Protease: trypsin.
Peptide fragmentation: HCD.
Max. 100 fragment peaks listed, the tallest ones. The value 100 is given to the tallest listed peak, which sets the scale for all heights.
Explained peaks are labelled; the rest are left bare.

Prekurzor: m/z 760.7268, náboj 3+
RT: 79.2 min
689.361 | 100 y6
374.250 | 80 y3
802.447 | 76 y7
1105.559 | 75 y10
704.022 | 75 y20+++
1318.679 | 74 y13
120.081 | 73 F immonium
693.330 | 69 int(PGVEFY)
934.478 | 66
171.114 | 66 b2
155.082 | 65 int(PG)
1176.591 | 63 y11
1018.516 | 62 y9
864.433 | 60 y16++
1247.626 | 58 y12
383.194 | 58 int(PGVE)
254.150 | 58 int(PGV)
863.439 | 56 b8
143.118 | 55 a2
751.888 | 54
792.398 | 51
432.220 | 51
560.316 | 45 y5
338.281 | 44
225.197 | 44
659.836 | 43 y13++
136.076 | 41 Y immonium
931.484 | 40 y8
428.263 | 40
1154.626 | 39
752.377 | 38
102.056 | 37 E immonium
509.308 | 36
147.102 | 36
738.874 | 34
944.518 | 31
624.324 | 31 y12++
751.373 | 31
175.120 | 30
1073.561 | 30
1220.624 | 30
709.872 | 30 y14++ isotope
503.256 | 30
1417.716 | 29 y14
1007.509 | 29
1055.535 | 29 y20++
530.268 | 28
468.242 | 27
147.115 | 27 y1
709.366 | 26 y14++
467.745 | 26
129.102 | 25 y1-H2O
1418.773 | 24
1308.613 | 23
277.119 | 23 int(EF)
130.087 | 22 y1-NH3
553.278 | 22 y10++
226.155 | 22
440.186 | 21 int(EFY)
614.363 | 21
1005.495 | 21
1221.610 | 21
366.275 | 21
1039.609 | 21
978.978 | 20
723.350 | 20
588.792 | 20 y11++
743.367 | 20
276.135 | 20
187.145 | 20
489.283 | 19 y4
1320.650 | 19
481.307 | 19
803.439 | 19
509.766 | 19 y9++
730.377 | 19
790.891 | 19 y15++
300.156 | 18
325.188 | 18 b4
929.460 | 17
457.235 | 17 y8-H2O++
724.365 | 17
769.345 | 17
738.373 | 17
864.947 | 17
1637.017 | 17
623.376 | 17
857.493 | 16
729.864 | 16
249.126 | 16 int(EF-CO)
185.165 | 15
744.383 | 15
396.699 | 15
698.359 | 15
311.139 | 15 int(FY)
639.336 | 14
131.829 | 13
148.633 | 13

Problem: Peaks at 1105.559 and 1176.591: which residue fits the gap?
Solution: The interval measures 71.032 and matches alanine (A), residue mass 71.037.

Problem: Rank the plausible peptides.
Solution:
#1 VAPGVEFYVAAASSEIEADARK (confident, 99%)